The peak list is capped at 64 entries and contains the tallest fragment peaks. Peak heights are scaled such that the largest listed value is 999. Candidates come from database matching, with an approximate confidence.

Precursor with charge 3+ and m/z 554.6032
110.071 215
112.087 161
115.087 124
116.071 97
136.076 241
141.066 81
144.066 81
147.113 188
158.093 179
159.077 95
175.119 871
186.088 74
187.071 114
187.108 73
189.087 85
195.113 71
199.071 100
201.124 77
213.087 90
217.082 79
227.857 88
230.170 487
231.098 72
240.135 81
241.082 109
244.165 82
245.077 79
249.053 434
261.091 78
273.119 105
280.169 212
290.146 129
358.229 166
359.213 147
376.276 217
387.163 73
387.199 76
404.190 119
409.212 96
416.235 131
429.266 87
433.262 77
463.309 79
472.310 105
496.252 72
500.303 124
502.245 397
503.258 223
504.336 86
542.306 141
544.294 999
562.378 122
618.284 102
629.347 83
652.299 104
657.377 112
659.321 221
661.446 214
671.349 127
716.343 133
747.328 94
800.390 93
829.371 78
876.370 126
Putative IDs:
1) [TMT6plex]-EGQN[Deamidated]GEEELRDR - near certain
Modified residues: a TMT 6/10/11-plex tag on the N-terminus and deamidation on N4 | Elemental formula: C63[13C]4H109N20[15N]O28 | Calculated mass: 1660.7855 Da | Matched intensity: 50% | Bond coverage: 9 of 11 | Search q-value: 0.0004 | Protein match: THO complex subunit 2 (tho2, E2QCS8) | Taxon: Drosophila melanogaster | Measured neutral mass: 1660.788 Da | Order not shown by the fragments: L9-R10
Identified fragments:
  112.087 Imm-R-NH3
  158.093 y1-NH3
  159.077 GE-CO internal
  175.119 y1
  186.088 GQ internal
  187.071 GE internal
  230.170 whole tag
  273.119 y2-NH3
  280.169 y4^2
  290.146 y2
  359.213 b1
  409.212 y6^2
  416.235 b2
  502.245 y8^2
  542.306 y4-NH3
  544.294 b3
  652.299 y11^2
  659.321 b4
  671.349 y5-NH3
  716.343 b5
  800.390 y6-NH3

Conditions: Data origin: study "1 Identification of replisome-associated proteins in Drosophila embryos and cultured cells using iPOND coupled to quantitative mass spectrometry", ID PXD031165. In terms of species, the sample is from Drosophila melanogaster. EdU pulse (about 10 min) or thymidine chase (30 min), formaldehyde fixation, click biotinylation, streptavidin capture; trypsin digestion, TMT10plex labelling, MudPIT LC-MS/MS on Exploris 480 (embryos) or Q Exactive HF (S2 cells), Proteome Discoverer search results. Recorded for this sample: extract: iPOND streptavidin pull-down of EdU-labelled nascent chromatin; multiplexed conditions: EdU pulse and thymidine chase replicates. Protease: trypsin. The fragmentation method was HCD.